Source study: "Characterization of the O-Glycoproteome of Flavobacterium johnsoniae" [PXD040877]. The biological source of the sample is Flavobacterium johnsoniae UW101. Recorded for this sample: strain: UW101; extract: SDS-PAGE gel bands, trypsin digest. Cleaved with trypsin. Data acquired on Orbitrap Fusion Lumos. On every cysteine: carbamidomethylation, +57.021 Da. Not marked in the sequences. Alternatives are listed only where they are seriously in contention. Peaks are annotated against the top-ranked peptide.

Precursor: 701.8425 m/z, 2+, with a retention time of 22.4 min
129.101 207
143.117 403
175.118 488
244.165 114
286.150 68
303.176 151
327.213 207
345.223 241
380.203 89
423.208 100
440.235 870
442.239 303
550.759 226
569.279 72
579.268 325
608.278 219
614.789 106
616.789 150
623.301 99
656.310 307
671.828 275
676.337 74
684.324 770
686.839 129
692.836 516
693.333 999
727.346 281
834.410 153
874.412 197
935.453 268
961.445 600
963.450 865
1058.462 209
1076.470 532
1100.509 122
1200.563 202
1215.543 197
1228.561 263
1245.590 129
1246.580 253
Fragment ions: [(143.117, "a2"), (175.118, "y1"), (286.150, "y3-NH3"), (303.176, "y3"), (327.213, "b3"), (423.208, "y4-NH3"), (440.235, "y4"), (442.239, "b4"), (550.759, "b10^2"), (569.279, "y5"), (579.268, "b11^2"), (608.278, "y11-NH3^2"), (614.789, "b12^2"), (616.789, "y11^2"), (656.310, "y6"), (676.337, "b6"), (692.836, "parent-H2O^2"), (693.333, "parent-NH3^2"), (727.346, "y7"), (834.410, "b8"), (874.412, "y8"), (935.453, "a9"), (961.445, "y9"), (963.450, "b9"), (1058.462, "y10-H2O"), (1076.470, "y10"), (1100.509, "b10"), (1200.563, "a12"), (1215.543, "y11-NH3"), (1228.561, "b12")]
Plausible peptides:
1. GIRDSFASEHGAR, probability 99%
Error: -3.2 ppm; Share of listed intensity explained: 80%; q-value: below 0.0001; From protein: ATP synthase gamma chain (atpG, A5FL19); Residues: 228-240